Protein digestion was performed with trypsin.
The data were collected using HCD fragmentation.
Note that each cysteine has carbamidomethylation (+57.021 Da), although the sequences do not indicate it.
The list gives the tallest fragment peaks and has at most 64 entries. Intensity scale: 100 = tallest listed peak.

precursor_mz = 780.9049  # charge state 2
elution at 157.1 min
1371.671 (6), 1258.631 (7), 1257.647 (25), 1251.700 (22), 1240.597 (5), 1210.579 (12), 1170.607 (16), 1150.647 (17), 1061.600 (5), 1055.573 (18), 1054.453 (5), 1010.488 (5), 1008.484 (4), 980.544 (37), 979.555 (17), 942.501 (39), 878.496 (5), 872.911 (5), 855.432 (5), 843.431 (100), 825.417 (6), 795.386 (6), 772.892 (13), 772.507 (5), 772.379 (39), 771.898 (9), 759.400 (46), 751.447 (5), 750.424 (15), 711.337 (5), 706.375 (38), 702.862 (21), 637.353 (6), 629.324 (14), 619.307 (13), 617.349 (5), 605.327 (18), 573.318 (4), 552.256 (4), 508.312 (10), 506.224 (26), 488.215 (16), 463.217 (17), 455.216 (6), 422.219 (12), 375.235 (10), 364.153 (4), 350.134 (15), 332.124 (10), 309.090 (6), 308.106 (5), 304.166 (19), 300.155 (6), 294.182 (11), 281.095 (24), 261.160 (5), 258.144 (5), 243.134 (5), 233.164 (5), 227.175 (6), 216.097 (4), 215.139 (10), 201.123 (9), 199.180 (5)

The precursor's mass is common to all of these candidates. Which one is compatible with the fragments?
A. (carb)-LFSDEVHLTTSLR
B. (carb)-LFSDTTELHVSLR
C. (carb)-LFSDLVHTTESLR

It is C, (carb)-LFSDLVHTTESLR. Count of matched b and y ions: 8 for A, 8 for B and 15 for C.

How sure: very high
Peak labels: 201.123 internal-SL, 304.166 b2, 332.124 internal-FSD-H2O, 350.134 internal-FSD, 375.235 y3, 422.219 y7^2+, 463.217 internal-FSDL, 488.215 b4-H2O, 506.224 b4, 605.327 y5, 619.307 b5, 629.324 y11^2+, 702.862 y12^2+, 706.375 y6, 771.898 parent-H2O^2+, 772.379 parent-NH3^2+, 825.417 y7-H2O, 843.431 y7, 855.432 b7, 942.501 y8, 1055.573 y9, 1170.607 y10, 1240.597 y11-NH3, 1257.647 y11